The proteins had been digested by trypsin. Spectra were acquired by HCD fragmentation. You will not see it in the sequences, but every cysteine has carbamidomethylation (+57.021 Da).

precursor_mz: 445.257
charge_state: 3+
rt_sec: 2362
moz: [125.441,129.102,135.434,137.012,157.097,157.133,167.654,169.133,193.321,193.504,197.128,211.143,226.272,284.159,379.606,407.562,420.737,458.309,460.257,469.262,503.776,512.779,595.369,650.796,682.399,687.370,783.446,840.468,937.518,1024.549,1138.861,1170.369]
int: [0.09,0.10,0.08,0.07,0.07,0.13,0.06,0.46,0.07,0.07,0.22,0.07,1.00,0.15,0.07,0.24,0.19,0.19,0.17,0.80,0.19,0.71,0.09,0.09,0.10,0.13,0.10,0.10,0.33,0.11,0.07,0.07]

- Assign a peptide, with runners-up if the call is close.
    IPVSPGTSHALVR 99%

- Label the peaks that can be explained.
  169.133 int. PV-CO
197.128 int. PV
211.143 b2
284.159 int. PVS
407.562 y12^3
420.737 y8^2
458.309 y4
460.257 y9-H2O^2
469.262 y9^2
503.776 y10-H2O^2
512.779 y10^2
595.369 y5
682.399 y6
783.446 y7
840.468 y8
937.518 y9
1024.549 y10